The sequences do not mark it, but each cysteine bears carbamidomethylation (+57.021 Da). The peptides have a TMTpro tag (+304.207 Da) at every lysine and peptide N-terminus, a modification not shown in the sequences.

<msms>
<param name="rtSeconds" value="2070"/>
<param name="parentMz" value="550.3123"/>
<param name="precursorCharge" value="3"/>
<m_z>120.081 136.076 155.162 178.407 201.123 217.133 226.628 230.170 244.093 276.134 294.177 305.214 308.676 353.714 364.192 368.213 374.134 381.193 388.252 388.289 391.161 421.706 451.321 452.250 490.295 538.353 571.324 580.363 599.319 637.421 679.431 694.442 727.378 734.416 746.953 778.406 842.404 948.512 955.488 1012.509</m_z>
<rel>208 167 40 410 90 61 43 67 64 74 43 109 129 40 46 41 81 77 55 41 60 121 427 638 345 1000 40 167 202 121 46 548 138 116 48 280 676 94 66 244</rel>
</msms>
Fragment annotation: y1 +K 451.32, y2 +S 538.35, y3 +V 637.42, y4 +G 694.44, b1 +M[+15.9949] 452.25, b2 +F 599.32, b3 +Q 727.38, b4 +D 842.40, b5 +I 955.49, b6 +G 1012.51, b4-64 778.41, b6-64 948.51, a2 571.32, int(QD) 244.09, int(FQ) 276.13, int(FQD) 391.16, immonium F 120.08, tag ion 305.21
Putative peptide: M[+15.9949]FQDIGVSK
How sure: confident, 99%
Next best: n/a
PTMs: oxidation on M1
Calculated monoisotopic mass: 1647.9151 Da
Precursor error: -0.0 ppm
Source protein: Cullin-1 (CUL1, Q13616)
Residues whose order the peaks leave open: none

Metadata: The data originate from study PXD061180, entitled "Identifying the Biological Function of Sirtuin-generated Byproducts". The sample analysed here came from Homo sapiens. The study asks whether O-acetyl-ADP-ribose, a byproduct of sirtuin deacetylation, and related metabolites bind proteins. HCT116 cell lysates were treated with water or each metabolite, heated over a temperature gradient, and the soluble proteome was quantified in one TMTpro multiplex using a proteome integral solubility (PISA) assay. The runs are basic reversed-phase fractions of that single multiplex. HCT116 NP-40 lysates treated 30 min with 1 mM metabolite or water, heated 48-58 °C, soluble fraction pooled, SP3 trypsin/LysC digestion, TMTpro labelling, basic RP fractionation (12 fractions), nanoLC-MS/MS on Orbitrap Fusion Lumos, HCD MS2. Sample conditions: strain: HCT116; material: cell lysate; extract: soluble fraction after 48-58 °C heat gradient; multiplexed treatments: water control, O-acetyl-ADP-ribose, ADP-ribose, nicotinamide, NAD, AMP (1 mM each). Proteins were digested with trypsin. Run on Orbitrap Fusion Lumos, fragmented with HCD.